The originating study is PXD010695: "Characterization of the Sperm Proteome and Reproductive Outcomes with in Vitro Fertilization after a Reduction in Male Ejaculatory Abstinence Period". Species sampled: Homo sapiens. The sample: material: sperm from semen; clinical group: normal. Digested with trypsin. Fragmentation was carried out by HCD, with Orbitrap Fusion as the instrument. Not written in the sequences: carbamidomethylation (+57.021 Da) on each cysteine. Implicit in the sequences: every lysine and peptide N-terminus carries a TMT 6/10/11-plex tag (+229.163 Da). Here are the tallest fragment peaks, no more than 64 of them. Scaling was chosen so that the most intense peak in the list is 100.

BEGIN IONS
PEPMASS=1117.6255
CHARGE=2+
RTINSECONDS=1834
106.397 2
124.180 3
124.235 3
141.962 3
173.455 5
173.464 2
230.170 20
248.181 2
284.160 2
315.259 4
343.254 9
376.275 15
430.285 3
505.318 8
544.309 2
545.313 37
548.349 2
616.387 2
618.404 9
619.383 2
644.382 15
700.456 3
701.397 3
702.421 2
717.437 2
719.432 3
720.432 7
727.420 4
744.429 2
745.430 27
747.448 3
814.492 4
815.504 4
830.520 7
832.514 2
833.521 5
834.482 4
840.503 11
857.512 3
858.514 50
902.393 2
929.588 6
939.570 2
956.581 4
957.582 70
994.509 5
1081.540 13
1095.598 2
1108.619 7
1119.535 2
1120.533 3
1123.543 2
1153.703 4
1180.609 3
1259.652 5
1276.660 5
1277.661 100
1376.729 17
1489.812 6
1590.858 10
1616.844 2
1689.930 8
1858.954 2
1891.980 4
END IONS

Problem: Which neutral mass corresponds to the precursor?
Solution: 2233.236 Da. Working: subtract the proton mass 1.00728 from the m/z, then multiply by 2.

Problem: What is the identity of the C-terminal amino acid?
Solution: K = lysine.

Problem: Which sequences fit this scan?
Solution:
1) LSDVTLVPVSCSELEK - confident, 99%

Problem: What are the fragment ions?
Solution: 230.170: intact tag | 284.160: internal PVS | 315.259: a1 | 343.254: b1 | 376.275: y1 | 430.285: b2 | 505.318: y2 | 545.313: b3 | 616.387: a4 | 618.404: y3 | 644.382: b4 | 717.437: a5 | 727.420: b5-H2O | 745.430: b5 | 747.448: y4 | 830.520: a6 | 834.482: y5 | 840.503: b6-H2O | 858.514: b6 | 929.588: a7 | 939.570: b7-H2O | 957.582: b7 | 994.509: y6 | 1081.540: y7 | 1108.619: precursor-H2O^2+ | 1153.703: b9 | 1180.609: y8 | 1259.652: y9-H2O | 1277.661: y9 | 1376.729: y10 | 1489.812: y11 | 1590.858: y12 | 1616.844: b13 | 1689.930: y13 | 1858.954: b15 | 1891.980: y15

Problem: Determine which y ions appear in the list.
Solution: y1, y2, y3, y4, y5, y6, y7, y8, y9, y10, y11, y12, y13 and y15.

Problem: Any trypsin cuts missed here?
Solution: No missed sites.

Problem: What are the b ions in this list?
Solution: b1, b2, b3, b4, b5, b6, b7, b9, b13 and b15.